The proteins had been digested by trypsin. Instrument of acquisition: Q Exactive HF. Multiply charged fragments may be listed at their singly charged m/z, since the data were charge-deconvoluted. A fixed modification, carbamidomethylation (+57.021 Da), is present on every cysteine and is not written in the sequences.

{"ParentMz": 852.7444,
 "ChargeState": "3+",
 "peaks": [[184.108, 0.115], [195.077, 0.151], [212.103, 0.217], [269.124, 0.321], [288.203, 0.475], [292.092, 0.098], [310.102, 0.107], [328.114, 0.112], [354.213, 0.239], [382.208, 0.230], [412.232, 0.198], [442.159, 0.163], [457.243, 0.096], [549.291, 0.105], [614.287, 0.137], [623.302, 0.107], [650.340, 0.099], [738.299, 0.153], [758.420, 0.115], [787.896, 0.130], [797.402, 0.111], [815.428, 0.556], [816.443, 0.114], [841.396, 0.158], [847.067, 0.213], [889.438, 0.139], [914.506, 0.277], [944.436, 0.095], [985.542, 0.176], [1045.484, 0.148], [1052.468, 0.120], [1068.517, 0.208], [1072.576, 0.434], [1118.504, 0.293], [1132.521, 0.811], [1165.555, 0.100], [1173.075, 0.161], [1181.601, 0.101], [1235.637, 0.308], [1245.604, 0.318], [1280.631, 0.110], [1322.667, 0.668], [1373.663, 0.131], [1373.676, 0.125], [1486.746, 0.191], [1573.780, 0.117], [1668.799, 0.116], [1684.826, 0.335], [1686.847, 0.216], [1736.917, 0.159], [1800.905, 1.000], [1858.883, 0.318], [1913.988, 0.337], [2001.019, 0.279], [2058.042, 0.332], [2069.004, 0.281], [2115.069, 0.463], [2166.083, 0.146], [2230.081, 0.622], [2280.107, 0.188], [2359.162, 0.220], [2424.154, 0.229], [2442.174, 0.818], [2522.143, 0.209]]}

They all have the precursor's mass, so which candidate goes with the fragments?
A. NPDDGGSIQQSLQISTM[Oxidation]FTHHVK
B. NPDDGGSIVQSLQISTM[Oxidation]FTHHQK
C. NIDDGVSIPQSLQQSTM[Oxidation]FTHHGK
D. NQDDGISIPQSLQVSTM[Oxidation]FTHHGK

Option B. Matched b and y ions: 10 for A, 22 for B, 2 for C and 2 for D.

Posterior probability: 0.99
Ion assignments:
184.108 → a2
195.077 → b2-NH3
212.103 → b2
310.102 → b3-NH3
328.114 → internal-PDD
412.232 → y3
442.159 → b4
457.243 → internal-QSLQ
549.291 → y4
623.302 → y10^2+
650.340 → y5
738.299 → b8-H2O
797.402 → y6
847.067 → prec-NH3^3+
944.436 → y7
1045.484 → y8
1052.468 → b11-H2O
1068.517 → y9-CH4SO
1132.521 → y9
1165.555 → b12-H2O
1173.075 → y21^2+
1181.601 → y10-CH4SO
1245.604 → y10
1373.663 → y11
1486.746 → y12
1573.780 → y13
1684.826 → y14-NH3
1736.917 → y15-CH4SO
1800.905 → y15
1913.988 → y16
2001.019 → y17
2058.042 → y18
2115.069 → y19
2166.083 → y20-CH4SO
2230.081 → y20
2424.154 → y22-H2O
2442.174 → y22